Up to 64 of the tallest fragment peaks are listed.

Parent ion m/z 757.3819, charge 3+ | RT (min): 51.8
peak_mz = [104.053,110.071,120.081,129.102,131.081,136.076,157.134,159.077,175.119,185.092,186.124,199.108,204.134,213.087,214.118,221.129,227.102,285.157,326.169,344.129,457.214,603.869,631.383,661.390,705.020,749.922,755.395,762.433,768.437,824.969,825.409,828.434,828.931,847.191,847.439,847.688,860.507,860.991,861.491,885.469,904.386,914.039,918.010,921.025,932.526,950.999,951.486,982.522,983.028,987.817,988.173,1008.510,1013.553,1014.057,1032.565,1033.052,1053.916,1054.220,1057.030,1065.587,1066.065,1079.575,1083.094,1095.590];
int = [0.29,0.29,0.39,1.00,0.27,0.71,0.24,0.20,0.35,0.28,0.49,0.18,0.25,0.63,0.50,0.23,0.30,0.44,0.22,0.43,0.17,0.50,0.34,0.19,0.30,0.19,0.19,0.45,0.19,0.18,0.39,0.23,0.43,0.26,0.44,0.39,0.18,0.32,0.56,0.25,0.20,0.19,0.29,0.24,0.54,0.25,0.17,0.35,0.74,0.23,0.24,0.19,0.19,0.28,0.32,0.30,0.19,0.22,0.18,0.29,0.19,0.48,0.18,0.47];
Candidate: GTPDMLFDANLYAVMGKLEGK [0.90]
Modified residues: none | Chemical formula: C101H160N24O31S2 | Monoisotopic mass: 2269.1123 Da | Intensity explained: 33% | Cleavages seen: 7 of 20 | Source protein: Thioredoxin domain-containing protein (Amuc_1635, B2UM11) | Location: 344-364 | Taxon: Akkermansia muciniphila
Peaks accounted for:
- 129.102: y1-H2O+
- 136.076: imm(Y)
- 861.491: y8+
- 932.526: y9+
- 186.124: y2-H2O+
- 1095.590: y10+
- 344.129: PDM internal
- 828.931: y15++ 13C
- 120.081: imm(F)
- 631.383: y6+
- 104.053: imm(M)
- 131.081: a2+
- 204.134: y2+
- 828.434: y15++
- 159.077: b2+
- 457.214: PDML internal

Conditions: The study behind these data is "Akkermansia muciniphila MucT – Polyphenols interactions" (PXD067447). This one is from Akkermansia muciniphila ATCC BAA-835. Conditions of this sample: strain: MucT (ATCC BAA-835); material: cells; medium: basal medium; treatment: vehicle control; time: 12 h. Protein digestion was performed with trypsin. Spectra were acquired by HCD fragmentation; the instrument was Orbitrap Exploris 480.